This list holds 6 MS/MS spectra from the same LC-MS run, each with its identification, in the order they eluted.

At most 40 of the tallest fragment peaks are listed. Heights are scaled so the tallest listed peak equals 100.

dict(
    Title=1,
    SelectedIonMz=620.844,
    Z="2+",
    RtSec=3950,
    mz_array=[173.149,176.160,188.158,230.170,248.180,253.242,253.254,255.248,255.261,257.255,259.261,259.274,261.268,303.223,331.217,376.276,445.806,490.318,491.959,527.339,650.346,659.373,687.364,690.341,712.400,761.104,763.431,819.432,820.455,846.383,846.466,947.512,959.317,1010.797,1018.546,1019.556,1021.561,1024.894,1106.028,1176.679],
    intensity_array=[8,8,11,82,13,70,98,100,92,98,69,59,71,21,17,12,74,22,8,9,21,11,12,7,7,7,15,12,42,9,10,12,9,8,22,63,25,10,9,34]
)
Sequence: [TMT6plex]-TM[Oxidation]LC[Carbamidomethyl]GGK[TMT6plex] (high, 90%)
Modified residues: a TMT 6/10/11-plex tag on the N-terminus, oxidation on M2, carbamidomethylation on C4 and a TMT 6/10/11-plex tag on K7 | Chemical formula: C46[13C]8H95N11[15N]2O15S2 | Source protein: Trypsin (MGAL_10B010590, A0A8B6E662) | Position in protein: 209-215 | Order not fixed by the main ion series: none
Labelled peaks: 230.17 = tag ion; 303.22 = a1+; 331.22 = b1+; 376.28 = y1+; 490.32 = y3+; 527.34 = b3-CH4SO+; 650.35 = y4+; 687.36 = b4-CH4SO+; 763.43 = y5+; 846.47 = y6-CH4SO+

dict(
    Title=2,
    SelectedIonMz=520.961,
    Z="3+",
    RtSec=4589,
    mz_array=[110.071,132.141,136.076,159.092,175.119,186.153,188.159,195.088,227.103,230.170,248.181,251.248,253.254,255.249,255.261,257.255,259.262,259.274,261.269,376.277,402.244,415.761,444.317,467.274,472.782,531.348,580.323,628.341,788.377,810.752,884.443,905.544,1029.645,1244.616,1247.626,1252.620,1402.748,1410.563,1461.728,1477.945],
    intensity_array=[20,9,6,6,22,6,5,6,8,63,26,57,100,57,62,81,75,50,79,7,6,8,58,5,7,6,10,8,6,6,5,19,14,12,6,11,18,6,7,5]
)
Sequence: [TMT6plex]-K[TMT6plex]WC[Carbamidomethyl]PEVQR (high, 90%)
Modified residues: a TMT 6/10/11-plex tag on the N-terminus, a TMT 6/10/11-plex tag on K1 and carbamidomethylation on C3 | Chemical formula: C64[13C]8H115N17[15N]2O17S | Source protein: Dynein heavy chain, axonemal (MGAL_10B002920, A0A8B6BVQ6) | Position in protein: 320-327 | Order not fixed by the main ion series: K1-W2, P4-E5, V6-Q7
Labelled peaks: 159.09 = imm W; 175.12 = y1+; 230.17 = tag ion; 402.24 = y3+; 467.27 = b3++; 580.32 = b5++; 628.34 = y5+; 788.38 = y6+; 905.54 = a3+

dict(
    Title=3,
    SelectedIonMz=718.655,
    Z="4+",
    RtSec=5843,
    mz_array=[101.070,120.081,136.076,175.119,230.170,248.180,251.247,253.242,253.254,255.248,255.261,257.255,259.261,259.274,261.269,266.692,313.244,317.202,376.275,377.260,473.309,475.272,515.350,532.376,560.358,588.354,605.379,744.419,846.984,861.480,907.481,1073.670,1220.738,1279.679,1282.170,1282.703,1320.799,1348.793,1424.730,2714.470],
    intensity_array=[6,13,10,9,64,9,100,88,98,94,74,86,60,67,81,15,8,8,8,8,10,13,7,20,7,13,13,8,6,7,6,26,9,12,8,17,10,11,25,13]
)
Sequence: [TMT6plex]-SGTLK[TMT6plex]QFQVSGEVQYNDK[TMT6plex]R (very high, 99%)
Modified residues: a TMT 6/10/11-plex tag on the N-terminus, a TMT 6/10/11-plex tag on K5 and a TMT 6/10/11-plex tag on K18 | Chemical formula: C118[13C]12H210N31[15N]3O38 | Source protein: VWFD domain-containing protein (MGAL_10B092382A, A0A8B6HNF8) | Position in protein: 1216-1234 | Order not fixed by the main ion series: G2-T3, S10-D17
Labelled peaks: 101.07 = imm Q; 120.08 = imm F; 136.08 = imm Y; 175.12 = y1+; 230.17 = tag ion; 266.69 = y2++; 317.20 = b1+; 473.31 = b5++; 475.27 = b3+; 515.35 = y2-NH3+; 532.38 = y2+; 560.36 = a4+; 588.35 = b4+; 744.42 = y4-NH3+; 907.48 = y5-NH3+; 1073.67 = b6+; 1220.74 = b7+; 1320.80 = a8+; 1348.79 = b8+; 1424.73 = y10+

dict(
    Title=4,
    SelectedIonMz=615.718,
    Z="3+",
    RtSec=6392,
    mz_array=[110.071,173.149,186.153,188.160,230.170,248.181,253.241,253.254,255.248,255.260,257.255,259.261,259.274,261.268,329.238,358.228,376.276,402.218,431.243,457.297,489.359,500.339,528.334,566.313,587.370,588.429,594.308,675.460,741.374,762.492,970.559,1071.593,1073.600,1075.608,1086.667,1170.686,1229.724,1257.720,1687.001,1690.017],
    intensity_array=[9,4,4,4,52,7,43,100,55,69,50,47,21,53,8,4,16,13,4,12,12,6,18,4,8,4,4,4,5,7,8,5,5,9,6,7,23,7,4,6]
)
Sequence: [TMT6plex]-GDK[TMT6plex]PNLSSVLK[TMT6plex] (high, 90%)
Modified residues: a TMT 6/10/11-plex tag on the N-terminus, a TMT 6/10/11-plex tag on K3 and a TMT 6/10/11-plex tag on K11 | Chemical formula: C74[13C]12H148N17[15N]3O23 | Order not fixed by the main ion series: G1-D2, P4-L6
Labelled peaks: 230.17 = tag ion; 376.28 = y1+; 402.22 = b2+; 489.36 = y2+; 588.43 = y3+; 675.46 = y4+; 762.49 = y5+; 1086.67 = y8+; 1170.69 = b7+; 1229.72 = a8+; 1257.72 = b8+

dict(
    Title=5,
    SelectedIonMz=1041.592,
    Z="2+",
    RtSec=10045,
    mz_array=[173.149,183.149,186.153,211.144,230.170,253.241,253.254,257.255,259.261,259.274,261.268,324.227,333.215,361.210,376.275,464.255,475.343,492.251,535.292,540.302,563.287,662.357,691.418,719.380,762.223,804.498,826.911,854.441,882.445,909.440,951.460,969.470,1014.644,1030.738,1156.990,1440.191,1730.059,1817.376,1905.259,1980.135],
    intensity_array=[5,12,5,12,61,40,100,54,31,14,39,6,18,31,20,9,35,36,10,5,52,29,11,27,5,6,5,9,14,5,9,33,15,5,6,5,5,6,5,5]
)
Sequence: [TMT6plex]-MMAVGYSVPLITDVK[TMT6plex] (very high, 99%)
Modified residues: a TMT 6/10/11-plex tag on the N-terminus and a TMT 6/10/11-plex tag on K15 | Chemical formula: C89[13C]8H162N18[15N]2O25S2 | Source protein: Multifunctional protein CAD (MGAL_10B027327, A0A8B6FPV1) | Position in protein: 662-676 | Order not fixed by the main ion series: P9-L10, T12-D13
Labelled peaks: 183.15 = internal PL-CO; 211.14 = internal PL; 230.17 = tag ion; 324.23 = internal PLI; 333.22 = a1+; 361.21 = b1+; 376.28 = y1+; 464.26 = a2+; 475.34 = y2+; 492.25 = b2+; 535.29 = a3+; 540.30 = internal PLITD; 563.29 = b3+; 662.36 = b4+; 691.42 = y4+; 719.38 = b5+; 804.50 = y5+; 854.44 = a6+; 882.45 = b6+; 951.46 = b7-H2O+; 969.47 = b7+; 1014.64 = y7+

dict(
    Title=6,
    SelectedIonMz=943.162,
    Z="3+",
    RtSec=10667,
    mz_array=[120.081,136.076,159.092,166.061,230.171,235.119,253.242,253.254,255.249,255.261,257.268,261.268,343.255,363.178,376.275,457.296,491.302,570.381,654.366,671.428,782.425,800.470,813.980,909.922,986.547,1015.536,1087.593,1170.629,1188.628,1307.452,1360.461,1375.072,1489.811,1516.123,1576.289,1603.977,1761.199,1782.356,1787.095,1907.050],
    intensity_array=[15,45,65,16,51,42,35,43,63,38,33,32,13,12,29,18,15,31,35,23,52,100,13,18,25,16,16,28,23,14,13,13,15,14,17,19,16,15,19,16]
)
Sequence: [TMT6plex]-INLTEWTTYFALEPHQYDK[TMT6plex] (very high, 99%)
Modified residues: a TMT 6/10/11-plex tag on the N-terminus and a TMT 6/10/11-plex tag on K19 | Chemical formula: C127[13C]8H197N27[15N]2O37 | Source protein: Biotin--protein ligase (MGAL_10B013403, A0A8B6EU44) | Position in protein: 82-100 | Order not fixed by the main ion series: T8-H15
Labelled peaks: 120.08 = imm F; 136.08 = imm Y; 159.09 = imm W; 230.17 = tag ion; 235.12 = internal PH; 343.26 = b1+; 363.18 = internal PHQ; 376.28 = y1+; 457.30 = b2+; 491.30 = y2+; 570.38 = b3+; 654.37 = y3+; 671.43 = b4+; 782.43 = y4+; 800.47 = b5+; 986.55 = b6+; 1087.59 = b7+; 1170.63 = b8-H2O+

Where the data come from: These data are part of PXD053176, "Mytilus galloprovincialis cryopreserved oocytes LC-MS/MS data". The biological source of the sample is Mytilus galloprovincialis. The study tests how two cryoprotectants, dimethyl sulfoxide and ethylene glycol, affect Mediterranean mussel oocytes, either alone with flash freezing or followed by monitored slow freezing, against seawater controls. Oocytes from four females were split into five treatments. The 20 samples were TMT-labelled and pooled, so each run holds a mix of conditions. Conditions of this sample: material: oocytes; multiplexed conditions: seawater control, DMSO 1.5 M, ethylene glycol 1.5 M, each cryoprotectant with flash freezing or monitored slow freezing; fraction: 7. The sample was digested using trypsin. The measurements were made on LTQ Orbitrap Elite.